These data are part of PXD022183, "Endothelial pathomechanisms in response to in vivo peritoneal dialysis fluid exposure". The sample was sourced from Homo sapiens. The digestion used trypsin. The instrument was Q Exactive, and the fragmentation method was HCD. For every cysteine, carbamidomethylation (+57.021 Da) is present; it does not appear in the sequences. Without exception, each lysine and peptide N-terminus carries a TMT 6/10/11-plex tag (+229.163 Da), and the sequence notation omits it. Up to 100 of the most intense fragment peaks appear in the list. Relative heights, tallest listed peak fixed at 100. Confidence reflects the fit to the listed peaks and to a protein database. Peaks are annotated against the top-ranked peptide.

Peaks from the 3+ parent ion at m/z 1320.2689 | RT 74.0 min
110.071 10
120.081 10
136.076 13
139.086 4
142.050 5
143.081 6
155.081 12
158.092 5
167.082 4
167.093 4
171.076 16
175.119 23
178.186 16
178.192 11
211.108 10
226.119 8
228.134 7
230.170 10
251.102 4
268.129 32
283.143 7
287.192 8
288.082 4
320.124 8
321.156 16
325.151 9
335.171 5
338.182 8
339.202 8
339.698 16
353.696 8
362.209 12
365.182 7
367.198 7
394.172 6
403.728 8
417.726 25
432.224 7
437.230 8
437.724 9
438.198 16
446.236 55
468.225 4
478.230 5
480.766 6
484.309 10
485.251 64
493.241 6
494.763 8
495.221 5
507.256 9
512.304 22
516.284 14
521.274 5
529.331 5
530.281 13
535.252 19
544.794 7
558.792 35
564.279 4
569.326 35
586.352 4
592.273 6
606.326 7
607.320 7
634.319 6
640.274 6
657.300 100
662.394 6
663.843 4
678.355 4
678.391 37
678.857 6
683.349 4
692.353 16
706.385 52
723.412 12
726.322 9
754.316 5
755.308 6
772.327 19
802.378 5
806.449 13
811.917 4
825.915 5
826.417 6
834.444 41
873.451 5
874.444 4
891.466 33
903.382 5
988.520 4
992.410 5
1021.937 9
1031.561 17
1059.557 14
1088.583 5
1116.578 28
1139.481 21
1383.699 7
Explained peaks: 110.071 = imm(H); 120.081 = imm(F); 136.076 = imm(Y); 143.081 = internal P[Oxidation]G-28; 155.081 = internal GP; 158.092 = y1-17; 171.076 = internal P[Oxidation]G; 175.119 = y1; 211.108 = internal PP[Oxidation]; 226.119 = internal PQ; 230.170 = cleaved tag; 268.129 = internal GPP[Oxidation]; 283.143 = internal PQG; 287.192 = b1; 288.082 = internal DGD; 320.124 = internal DFG; 321.156 = y2-17; 325.151 = internal GPP[Oxidation]G; 338.182 = y2; 353.696 = b5^2; 365.182 = internal PP[Oxidation]GP; 367.198 = internal P[Oxidation]PGV; 417.726 = b6^2; 437.230 = b7-18^2; 437.724 = b7-17^2; 438.198 = internal P[Oxidation]GPP[Oxidation]G; 446.236 = b7^2; 468.225 = y3-17; 478.230 = internal PP[Oxidation]GPP[Oxidation]; 484.309 = a3; 485.251 = y3; 493.241 = internal PAGPP[Oxidation]G; 494.763 = b8^2; 512.304 = b3; 521.274 = b9-18^2; 530.281 = b9^2; 535.252 = internal PP[Oxidation]GPP[Oxidation]G; 558.792 = b10^2; 569.326 = b4; 607.320 = b11^2; 640.274 = y5-17; 657.300 = y5; 663.843 = b12^2; 678.391 = a5; 683.349 = b13-18^2; 692.353 = b13^2; 706.385 = b5; 754.316 = y6-18; 755.308 = y6-17; 772.327 = y6; 806.449 = a6; 825.915 = b16^2; 826.417 = b16^2 M+1; 834.444 = b6; 873.451 = b7-18; 874.444 = b17^2; 891.466 = b7; 988.520 = b8; 992.410 = y8; 1031.561 = a9; 1059.557 = b9; 1088.583 = a10; 1116.578 = b10; 1139.481 = y9; 1383.699 = b13
Top hit: GPQGHQGPAGPP[Oxidation]GPP[Oxidation]GPP[Oxidation]GP[Oxidation]PGVSGGGYDFGYDGDFYR (less likely) / GPQGHQGPAGPP[Oxidation]GP[Oxidation]PGPP[Oxidation]GPP[Oxidation]GVSGGGYDFGYDGDFYR (less likely)